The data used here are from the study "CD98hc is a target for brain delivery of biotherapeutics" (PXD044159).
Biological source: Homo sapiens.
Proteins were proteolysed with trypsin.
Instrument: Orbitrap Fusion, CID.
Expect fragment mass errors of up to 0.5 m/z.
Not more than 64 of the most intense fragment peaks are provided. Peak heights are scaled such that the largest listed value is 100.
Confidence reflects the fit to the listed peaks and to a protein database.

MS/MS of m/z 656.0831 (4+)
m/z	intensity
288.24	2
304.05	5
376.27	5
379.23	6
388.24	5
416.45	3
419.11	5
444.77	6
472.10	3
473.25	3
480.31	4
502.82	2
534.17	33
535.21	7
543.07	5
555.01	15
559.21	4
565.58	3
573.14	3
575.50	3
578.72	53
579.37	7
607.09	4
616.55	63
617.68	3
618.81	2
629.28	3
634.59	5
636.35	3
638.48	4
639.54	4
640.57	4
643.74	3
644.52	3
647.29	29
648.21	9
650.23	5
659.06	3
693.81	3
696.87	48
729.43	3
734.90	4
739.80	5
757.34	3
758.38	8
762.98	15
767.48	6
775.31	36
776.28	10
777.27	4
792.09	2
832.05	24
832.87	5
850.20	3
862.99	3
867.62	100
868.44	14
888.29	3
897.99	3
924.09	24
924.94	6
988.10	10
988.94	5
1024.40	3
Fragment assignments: [(304.05, "y2"), (419.11, "y3"), (534.17, "y4"), (647.29, "y5"), (775.31, "y6"), (888.29, "y7"), (832.05, "b13^2"), (867.62, "b14^2"), (924.09, "b15^2"), (988.10, "b16^2"), (629.28, "y5-H2O"), (757.34, "y6-H2O"), (535.21, "y4+i"), (648.21, "y5+i"), (776.28, "y6+i")]
Peptide call: (+229.16)-VGVVQYSHEGTFEAIQLDDER, probability 0.99
Calculated mass: 2620.2972 Da
Share of listed intensity explained: 44%
Cleavages seen: 7 of 20
Protein match: Collagen alpha-2(VI) chain (COL6A2, P12110)
Taxon: Homo sapiens
Stretches of unproven order: V1-E13, E20-R21